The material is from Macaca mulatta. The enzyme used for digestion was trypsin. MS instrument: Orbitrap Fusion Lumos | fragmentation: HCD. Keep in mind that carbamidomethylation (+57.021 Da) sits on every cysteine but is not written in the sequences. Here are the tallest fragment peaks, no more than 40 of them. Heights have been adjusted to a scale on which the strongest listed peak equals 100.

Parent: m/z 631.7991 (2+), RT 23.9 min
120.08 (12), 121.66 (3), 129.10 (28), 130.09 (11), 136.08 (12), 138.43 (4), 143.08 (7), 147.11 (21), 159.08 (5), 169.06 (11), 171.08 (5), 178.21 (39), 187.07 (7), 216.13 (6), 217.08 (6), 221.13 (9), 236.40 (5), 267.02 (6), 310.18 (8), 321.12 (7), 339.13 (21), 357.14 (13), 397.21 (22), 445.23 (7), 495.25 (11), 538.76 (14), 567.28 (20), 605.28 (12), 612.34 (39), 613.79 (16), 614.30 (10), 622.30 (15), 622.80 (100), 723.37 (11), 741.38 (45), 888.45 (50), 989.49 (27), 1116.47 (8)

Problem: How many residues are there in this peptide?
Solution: Peptide length = 11 residues.

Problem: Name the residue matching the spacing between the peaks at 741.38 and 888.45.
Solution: The difference is 147.07, which corresponds to phenylalanine (F), residue mass 147.07.

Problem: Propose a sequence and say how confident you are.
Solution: EGSTFESKSYK
P(correct): 99%

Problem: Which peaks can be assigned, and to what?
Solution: y1 (147.11); y2 (310.18); y3 (397.21); y5 (612.34); y6 (741.38); y7 (888.45); y8 (989.49); y8^2+ (495.25); y9^2+ (538.76); y10^2+ (567.28); b2 (187.07); b10 (1116.47); y1-H2O (129.10); y1-NH3 (130.09); y6-H2O (723.37); b2-H2O (169.06); b4-H2O (357.14); a2 (159.08); parent-H2O^2+ (622.80); internal SK (216.13); internal ES (217.08); F immonium (120.08); Y immonium (136.08)